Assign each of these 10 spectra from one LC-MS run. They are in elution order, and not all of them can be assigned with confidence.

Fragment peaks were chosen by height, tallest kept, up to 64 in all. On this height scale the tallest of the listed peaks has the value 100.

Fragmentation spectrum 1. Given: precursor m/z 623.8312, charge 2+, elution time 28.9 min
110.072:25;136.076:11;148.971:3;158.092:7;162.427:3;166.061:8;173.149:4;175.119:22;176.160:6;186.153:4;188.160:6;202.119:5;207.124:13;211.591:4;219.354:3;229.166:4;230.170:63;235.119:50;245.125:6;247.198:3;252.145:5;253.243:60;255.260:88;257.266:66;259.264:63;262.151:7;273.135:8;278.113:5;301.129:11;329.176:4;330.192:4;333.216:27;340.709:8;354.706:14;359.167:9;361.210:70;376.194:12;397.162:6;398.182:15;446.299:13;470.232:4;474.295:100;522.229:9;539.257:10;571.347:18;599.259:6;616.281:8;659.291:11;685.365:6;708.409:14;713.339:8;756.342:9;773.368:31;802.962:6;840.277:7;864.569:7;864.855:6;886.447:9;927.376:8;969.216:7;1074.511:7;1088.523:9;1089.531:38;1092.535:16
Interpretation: [+229.1629]-MLPHYNSR - almost certain
PTMs: a TMT 6/10/11-plex tag on the N-terminus | Chemical formula: C52[13C]4H88N15[15N]O14S | Mass error: -1.0 ppm | Observed mass: 1245.648 Da | Cleavage: one end was not made by the enzyme | Order taken from the database: none
Ion assignments: 175.119: y1 | 262.151: y2 | 376.194: y3 | 539.257: y4 | 773.368: y6 | 886.447: y7 | 361.210: b1 | 474.295: b2 | 571.347: b3 | 708.409: b4 | 354.706: b4++ | 158.092: y1-NH3 | 245.125: y2-NH3 | 359.167: y3-NH3 | 522.229: y4-NH3 | 659.291: y5-NH3 | 756.342: y6-NH3 | 333.216: a1 | 446.299: a2 | 398.182: internal-PHY | 599.259: internal-PHYNS | 110.072: immonium H | 136.076: immonium Y | 230.170: tag ion

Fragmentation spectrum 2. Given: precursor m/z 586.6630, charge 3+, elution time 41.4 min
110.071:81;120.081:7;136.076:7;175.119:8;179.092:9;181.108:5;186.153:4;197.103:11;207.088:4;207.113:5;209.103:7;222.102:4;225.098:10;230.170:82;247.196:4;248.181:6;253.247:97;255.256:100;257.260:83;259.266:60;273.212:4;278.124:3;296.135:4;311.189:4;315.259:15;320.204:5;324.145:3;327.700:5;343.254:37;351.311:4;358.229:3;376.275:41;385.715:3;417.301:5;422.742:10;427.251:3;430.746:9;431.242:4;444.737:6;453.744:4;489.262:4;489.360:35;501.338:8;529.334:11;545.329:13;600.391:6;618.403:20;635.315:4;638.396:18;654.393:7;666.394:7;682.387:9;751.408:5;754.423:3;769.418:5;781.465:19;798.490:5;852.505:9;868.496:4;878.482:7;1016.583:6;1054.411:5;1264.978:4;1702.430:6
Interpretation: [+229.1629]-LW[+15.9949]HSHAYEIK[+229.1629] - more likely than not / [+229.1629]-LWH[+15.9949]SHAYEIK[+229.1629] - less likely
Positional isomers that this scan does not fully resolve.
Observed mass: 1756.967 Da
Ion assignments, taking the likeliest candidate: 376.275: y1 | 489.360: y2 | 618.403: y3 | 781.465: y4 | 852.505: y5 | 343.254: b1 | 545.329: b2 | 682.387: b3 | 769.418: b4 | 453.744: b5++ | 489.262: b6++ | 635.315: b8++ | 600.391: y3-H2O | 751.408: b4-H2O | 444.737: b5-H2O++ | 315.259: a1 | 654.393: a3 | 278.124: internal-SHA-H2O | 296.135: internal-SHA | 110.071: immonium H | 136.076: immonium Y | 230.170: tag ion

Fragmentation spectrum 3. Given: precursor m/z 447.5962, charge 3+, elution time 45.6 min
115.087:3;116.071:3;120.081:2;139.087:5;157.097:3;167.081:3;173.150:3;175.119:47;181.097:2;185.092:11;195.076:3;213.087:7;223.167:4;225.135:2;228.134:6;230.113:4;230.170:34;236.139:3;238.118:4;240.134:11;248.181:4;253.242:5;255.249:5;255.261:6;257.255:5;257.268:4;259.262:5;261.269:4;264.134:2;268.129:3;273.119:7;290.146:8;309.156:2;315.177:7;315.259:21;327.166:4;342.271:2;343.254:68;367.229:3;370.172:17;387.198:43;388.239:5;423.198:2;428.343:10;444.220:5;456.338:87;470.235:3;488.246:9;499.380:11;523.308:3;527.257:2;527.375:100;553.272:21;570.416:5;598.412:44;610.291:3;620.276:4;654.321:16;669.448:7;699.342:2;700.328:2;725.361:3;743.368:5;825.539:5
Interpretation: [+229.1629]-LLAAATT[-18.0106]TPDR - more likely than not / [+229.1629]-LLAAAT[-18.0106]TTPDR - less likely / [+229.1629]-LLAAATTT[-18.0106]PDR - less likely
Positional isomers that this scan does not fully resolve.
Observed mass: 1339.767 Da
Ion assignments, taking the likeliest candidate: 175.119: y1 | 290.146: y2 | 387.198: y3 | 488.246: y4 | 743.368: y7 | 343.254: b1 | 456.338: b2 | 527.375: b3 | 598.412: b4 | 669.448: b5 | 273.119: y2-NH3 | 370.172: y3-NH3 | 470.235: y4-H2O | 553.272: y5-H2O | 654.321: y6-H2O | 725.361: y7-H2O | 315.259: a1 | 428.343: a2 | 499.380: a3 | 570.416: a4 | 157.097: internal-TT[-18.0106]-CO | 167.081: internal-TT[-18.0106]-H2O | 185.092: internal-TT[-18.0106] | 213.087: internal-PD | 327.166: internal-AATT[-18.0106] | 230.170: tag ion

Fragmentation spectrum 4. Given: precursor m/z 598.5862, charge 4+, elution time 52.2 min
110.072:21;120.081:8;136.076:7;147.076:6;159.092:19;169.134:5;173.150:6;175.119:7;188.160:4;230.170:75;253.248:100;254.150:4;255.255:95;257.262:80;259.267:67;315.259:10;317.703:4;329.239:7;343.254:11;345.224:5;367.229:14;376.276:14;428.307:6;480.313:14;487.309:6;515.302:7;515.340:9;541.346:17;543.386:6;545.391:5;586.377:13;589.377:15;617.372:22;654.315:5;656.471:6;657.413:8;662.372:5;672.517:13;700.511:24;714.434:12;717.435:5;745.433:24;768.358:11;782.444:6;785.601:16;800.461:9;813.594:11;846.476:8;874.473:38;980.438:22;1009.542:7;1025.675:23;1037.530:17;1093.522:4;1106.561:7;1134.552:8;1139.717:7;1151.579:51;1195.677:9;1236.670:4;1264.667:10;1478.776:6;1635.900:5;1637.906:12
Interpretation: [+229.1629]-HLHQEYNLLNVGTTPVGIR as its M+1 isotope - almost certain
PTMs: a TMT 6/10/11-plex tag on the N-terminus | Chemical formula: C104[13C]4H173N30[15N]O30 | Observed mass: 2390.316 Da (M+1 peak) | Order taken from the database: L9-V11, G12-T14, P15-V16, G17-I18
Ion assignments: 175.119: y1 | 345.224: y3 | 541.346: y5 | 800.461: y8 | 367.229: b1 | 480.313: b2 | 617.372: b3 | 745.433: b4 | 874.473: b5 | 1037.530: b6 | 1151.579: b7 | 1264.667: b8 | 782.444: y8-H2O | 1134.552: b7-NH3 | 589.377: a3 | 717.435: a4 | 846.476: a5 | 1009.542: a6 | 1236.670: a8 | 254.150: internal-PVG | 110.072: immonium H | 136.076: immonium Y | 230.170: tag ion

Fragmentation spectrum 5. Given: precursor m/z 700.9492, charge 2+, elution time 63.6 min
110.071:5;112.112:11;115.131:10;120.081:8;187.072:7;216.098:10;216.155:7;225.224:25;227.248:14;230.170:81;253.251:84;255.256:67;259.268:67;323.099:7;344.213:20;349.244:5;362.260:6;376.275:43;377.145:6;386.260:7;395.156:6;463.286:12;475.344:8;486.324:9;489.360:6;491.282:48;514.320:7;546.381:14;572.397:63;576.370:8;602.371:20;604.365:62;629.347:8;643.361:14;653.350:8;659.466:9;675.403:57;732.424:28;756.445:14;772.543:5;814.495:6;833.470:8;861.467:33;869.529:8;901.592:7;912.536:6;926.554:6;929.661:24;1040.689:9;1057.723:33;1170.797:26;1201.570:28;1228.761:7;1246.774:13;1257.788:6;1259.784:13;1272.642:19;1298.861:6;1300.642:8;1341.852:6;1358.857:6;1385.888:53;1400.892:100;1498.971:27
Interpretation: [+229.1629]-GNVELLGLK[+229.1629] - about even
Observed mass: 1399.884 Da
Ion assignments: 376.275: y1 | 489.360: y2 | 546.381: y3 | 659.466: y4 | 772.543: y5 | 901.592: y6 | 629.347: b4 | 912.536: b7 | 1400.892: p | 230.170: tag ion

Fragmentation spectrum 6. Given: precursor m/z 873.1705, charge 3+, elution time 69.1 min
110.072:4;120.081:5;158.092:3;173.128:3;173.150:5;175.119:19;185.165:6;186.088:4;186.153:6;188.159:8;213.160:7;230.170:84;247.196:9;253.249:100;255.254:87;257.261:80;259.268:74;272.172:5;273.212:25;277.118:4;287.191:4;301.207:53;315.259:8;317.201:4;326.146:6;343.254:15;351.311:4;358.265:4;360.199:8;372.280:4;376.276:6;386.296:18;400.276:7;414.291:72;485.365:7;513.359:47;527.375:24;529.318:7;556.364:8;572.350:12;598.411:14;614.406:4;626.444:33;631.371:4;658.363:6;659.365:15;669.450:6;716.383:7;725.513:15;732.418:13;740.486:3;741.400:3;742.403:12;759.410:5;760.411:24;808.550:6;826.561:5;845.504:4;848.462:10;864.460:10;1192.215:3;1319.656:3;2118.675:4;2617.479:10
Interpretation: [+229.1629]-AIVIVTVN[+0.9840]EGK[+229.1629]GDFELLGQR - more likely than not / [+229.1629]-AIVIVTVNEGK[+229.1629]GDFELLGQ[+0.9840]R - less likely / [+229.1629]-AIVIVTVNEGK[+229.1629]GDFELLGQR as its M+1 isotope - less likely
A deamidated peptide is hard to tell from a heavier isotope of the unmodified one.
Protein match: Cupin type-1 domain-containing protein (KIW84_050644, A0A9D4WHZ2) | Observed mass: 2616.490 Da
Ion assignments, taking the likeliest candidate: 175.119: y1 | 360.199: y3 | 301.207: b1 | 414.291: b2 | 513.359: b3 | 626.444: b4 | 725.513: b5 | 826.561: b6 | 158.092: y1-NH3 | 808.550: b6-H2O | 273.212: a1 | 386.296: a2 | 485.365: a3 | 120.081: immonium F | 230.170: tag ion

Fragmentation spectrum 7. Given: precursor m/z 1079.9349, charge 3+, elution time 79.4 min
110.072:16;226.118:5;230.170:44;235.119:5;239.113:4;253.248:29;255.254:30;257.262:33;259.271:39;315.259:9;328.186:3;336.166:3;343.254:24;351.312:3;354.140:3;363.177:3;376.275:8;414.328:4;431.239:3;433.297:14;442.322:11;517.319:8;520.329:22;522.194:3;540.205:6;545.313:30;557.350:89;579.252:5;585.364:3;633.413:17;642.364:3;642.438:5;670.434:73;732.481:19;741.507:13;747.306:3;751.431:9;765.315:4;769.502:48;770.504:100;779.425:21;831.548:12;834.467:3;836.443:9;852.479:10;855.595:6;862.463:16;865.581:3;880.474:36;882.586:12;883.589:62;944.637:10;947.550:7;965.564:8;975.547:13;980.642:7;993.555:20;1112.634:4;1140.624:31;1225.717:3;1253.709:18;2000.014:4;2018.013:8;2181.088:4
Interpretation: [+229.1629]-SK[+100.0160]PHTIFLPQHTDADYILVVLSGK[+229.1629] - highly likely
PTMs: a TMT 6/10/11-plex tag on the N-terminus, succinylation on K2 and a TMT 6/10/11-plex tag on K24 | Chemical formula: C144[13C]8H239N33[15N]2O42 | Mass error: -0.7 ppm | Observed mass: 3236.783 Da | Order taken from the database: S1-K2, P9-D15
Ion assignments: 376.275: y1 | 433.297: y2 | 520.329: y3 | 633.413: y4 | 732.481: y5 | 831.548: y6 | 944.637: y7 | 545.313: b2 | 642.364: b3 | 779.425: b4 | 880.474: b5 | 993.555: b6 | 1140.624: b7 | 1253.709: b8 | 2018.013: b15 | 2181.088: b16 | 862.463: b5-H2O | 975.547: b6-H2O | 2000.014: b15-H2O | 517.319: a2 | 751.431: a4 | 852.479: a5 | 965.564: a6 | 1112.634: a7 | 1225.717: a8 | 336.166: internal-PHT | 354.140: internal-HTD | 363.177: internal-PQH | 579.252: internal-PQHTD | 110.072: immonium H | 230.170: tag ion

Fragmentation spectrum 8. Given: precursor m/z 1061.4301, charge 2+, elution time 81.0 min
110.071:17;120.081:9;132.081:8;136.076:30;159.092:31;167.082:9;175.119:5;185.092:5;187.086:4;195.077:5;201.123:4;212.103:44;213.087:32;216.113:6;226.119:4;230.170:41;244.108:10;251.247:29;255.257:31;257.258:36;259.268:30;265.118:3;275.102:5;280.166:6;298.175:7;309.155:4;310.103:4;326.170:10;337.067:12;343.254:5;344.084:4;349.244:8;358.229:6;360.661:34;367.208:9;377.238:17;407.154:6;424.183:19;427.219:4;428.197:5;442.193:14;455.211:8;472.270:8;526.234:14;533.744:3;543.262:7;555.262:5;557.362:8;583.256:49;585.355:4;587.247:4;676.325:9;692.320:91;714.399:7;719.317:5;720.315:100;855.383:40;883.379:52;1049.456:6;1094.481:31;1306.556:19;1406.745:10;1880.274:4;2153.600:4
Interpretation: [+229.1629]-FC[+45.9877]GHYPNPDIEYGWC[+45.9877] - more likely than not
Observed mass: 2120.846 Da
Ion assignments: 377.238: b1 | 526.234: b2 | 583.256: b3 | 720.315: b4 | 883.379: b5 | 1094.481: b7 | 1306.556: b9 | 349.244: a1 | 555.262: a3 | 692.320: a4 | 855.383: a5 | 309.155: internal-PNP | 326.170: internal-PDI | 344.084: internal-C[+45.9877]GH | 424.183: internal-PNPD | 455.211: internal-PDIE | 110.071: immonium H | 120.081: immonium F | 136.076: immonium Y | 159.092: immonium W | 230.170: tag ion

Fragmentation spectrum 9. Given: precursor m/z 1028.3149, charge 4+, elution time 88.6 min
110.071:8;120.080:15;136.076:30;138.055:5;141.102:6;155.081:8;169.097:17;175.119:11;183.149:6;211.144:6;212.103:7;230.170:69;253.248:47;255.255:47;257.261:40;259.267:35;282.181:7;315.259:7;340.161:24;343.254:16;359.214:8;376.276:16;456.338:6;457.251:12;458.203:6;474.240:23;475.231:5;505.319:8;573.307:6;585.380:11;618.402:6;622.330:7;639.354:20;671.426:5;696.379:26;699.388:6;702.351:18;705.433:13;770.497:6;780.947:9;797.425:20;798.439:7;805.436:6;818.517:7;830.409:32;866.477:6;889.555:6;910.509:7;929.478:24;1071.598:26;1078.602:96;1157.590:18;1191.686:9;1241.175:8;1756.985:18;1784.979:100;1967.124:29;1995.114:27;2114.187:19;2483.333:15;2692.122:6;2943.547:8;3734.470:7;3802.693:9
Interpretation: [+229.1629]-LQSIVTPLSEFDHADK[+229.1629]GDALYAM[+15.9949]ELALSLEK[+229.1629] as its M+2 isotope - more likely than not / [+229.1629]-LQSIVTPLSEFDH[+15.9949]ADK[+229.1629]GDALYAMELALSLEK[+229.1629] as its M+2 isotope - less likely / [+229.1629]-LQSIVTP[+15.9949]LSEFDHADK[+229.1629]GDALYAMELALSLEK[+229.1629] as its M+2 isotope - less likely
Positional isomers that this scan does not fully resolve.
Protein match: Ferritin (KIW84_021039, A0A9D4Y7B2) | Observed mass: 4109.230 Da (M+2 peak)
Ion assignments, taking the likeliest candidate: 376.276: y1 | 505.319: y2 | 618.402: y3 | 705.433: y4 | 818.517: y5 | 889.555: y6 | 343.254: b1 | 671.426: b4 | 770.497: b5 | 2483.333: b19 | 315.259: a1 | 110.071: immonium H | 120.080: immonium F | 136.076: immonium Y | 230.170: tag ion

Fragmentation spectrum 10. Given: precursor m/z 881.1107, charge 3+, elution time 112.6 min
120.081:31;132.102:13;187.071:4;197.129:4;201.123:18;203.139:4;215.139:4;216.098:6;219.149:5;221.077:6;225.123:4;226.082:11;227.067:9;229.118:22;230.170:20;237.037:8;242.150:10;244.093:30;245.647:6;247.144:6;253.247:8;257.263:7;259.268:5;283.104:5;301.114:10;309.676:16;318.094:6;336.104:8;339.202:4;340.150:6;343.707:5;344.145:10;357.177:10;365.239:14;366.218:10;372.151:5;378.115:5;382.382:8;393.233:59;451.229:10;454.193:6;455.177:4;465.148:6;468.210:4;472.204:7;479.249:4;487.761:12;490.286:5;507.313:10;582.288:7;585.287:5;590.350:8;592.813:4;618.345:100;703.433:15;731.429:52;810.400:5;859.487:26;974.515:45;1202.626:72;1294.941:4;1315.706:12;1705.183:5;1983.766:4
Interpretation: [+229.1629]-YPQLQDLDLFVSC[+45.9877]VEINEGAL - highly likely
Observed mass: 2640.310 Da
Ion assignments: 132.102: y1 | 203.139: y2 | 393.233: b1 | 490.286: b2 | 618.345: b3 | 731.429: b4 | 859.487: b5 | 974.515: b6 | 1202.626: b8 | 1315.706: b9 | 242.150: y3-H2O | 365.239: a1 | 590.350: a3 | 703.433: a4 | 187.071: internal-EG | 201.123: internal-DL-CO | 216.098: internal-QD-CO | 219.149: internal-FV-CO | 229.118: internal-DL | 237.037: internal-SC[+45.9877] | 244.093: internal-QD | 247.144: internal-FV | 283.104: internal-NEG-H2O | 301.114: internal-NEG | 318.094: internal-VSC[+45.9877]-H2O | 336.104: internal-VSC[+45.9877] | 339.202: internal-PQL | 344.145: internal-DLD | 357.177: internal-LQD | 372.151: internal-NEGA | 378.115: internal-C[+45.9877]VE | 465.148: internal-SC[+45.9877]VE | 472.204: internal-QDLD | 582.288: internal-PQLQD | 120.081: immonium F | 230.170: tag ion

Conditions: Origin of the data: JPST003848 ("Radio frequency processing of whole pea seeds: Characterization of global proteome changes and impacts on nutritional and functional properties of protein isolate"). Organism of origin: Lathyrus oleraceus subsp. oleraceus. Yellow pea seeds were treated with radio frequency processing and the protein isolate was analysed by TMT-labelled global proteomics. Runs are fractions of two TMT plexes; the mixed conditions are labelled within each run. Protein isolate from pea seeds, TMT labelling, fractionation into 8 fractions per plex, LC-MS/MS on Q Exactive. Recorded for this sample: material: seed protein isolate. Digestion: trypsin. MS instrument: Q Exactive.